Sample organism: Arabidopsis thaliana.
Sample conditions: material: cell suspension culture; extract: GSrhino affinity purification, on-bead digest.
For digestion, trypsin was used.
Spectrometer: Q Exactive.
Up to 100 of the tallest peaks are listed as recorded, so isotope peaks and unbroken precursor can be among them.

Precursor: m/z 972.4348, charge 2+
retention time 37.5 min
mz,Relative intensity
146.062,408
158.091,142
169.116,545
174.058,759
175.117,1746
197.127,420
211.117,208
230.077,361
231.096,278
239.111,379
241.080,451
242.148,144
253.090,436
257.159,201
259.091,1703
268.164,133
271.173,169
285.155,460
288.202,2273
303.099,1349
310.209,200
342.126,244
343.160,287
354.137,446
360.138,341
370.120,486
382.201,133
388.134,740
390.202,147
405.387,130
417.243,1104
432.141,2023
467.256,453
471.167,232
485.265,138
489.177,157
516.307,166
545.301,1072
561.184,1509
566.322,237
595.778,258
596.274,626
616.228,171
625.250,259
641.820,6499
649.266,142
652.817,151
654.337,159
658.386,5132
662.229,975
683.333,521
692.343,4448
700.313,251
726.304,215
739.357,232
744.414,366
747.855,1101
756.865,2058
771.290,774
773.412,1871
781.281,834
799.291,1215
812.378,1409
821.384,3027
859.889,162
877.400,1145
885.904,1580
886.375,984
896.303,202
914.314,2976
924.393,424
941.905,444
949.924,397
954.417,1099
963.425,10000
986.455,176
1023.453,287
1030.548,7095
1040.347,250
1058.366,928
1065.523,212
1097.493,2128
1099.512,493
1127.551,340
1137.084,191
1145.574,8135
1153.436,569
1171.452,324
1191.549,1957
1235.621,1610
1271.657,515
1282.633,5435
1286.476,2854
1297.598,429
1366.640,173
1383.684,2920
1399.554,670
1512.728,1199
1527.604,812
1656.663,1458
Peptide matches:
* [Acetyl]-MEEETHDGSLDLQEIR (0.99)
Mods: acetylation on the N-terminus
Theoretical neutral mass: 1942.8578 Da
Precursor error: -1.4 ppm
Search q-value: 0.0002
Neutral mass: 1942.855 Da
Peak assignments:
146.062: a1
158.091: y1-NH3
174.058: b1
175.117: y1
211.117: internal-TH-CO
231.096: internal-ET
239.111: internal-TH
241.080: internal-EE-H2O
242.148: internal-LQ
253.090: internal-HD
259.091: internal-EE
271.173: y2-NH3
288.202: y2
303.099: b2
342.126: internal-EET-H2O
354.137: internal-THD
360.138: internal-EET
370.120: internal-EEE-H2O
388.134: internal-EEE
417.243: y3
432.141: b3
489.177: internal-EEET
545.301: y4
561.184: b4
641.820: y11^2+
658.386: y5
662.229: b5
683.333: y12-H2O^2+
692.343: y12^2+
747.855: y13-H2O^2+
756.865: y13^2+
771.290: a6
773.412: y6
781.281: b6-H2O
799.291: b6
812.378: y14-H2O^2+
821.384: y14^2+
877.400: y15-NH3^2+
885.904: y15^2+
896.303: b7-H2O
914.314: b7
963.425: prec-H2O^2+
1030.548: y9
1058.366: b9
1145.574: y10
1153.436: b10-H2O
1171.452: b10
1282.633: y11
1286.476: b11
1383.684: y12
1399.554: b12
1512.728: y13
1656.663: b14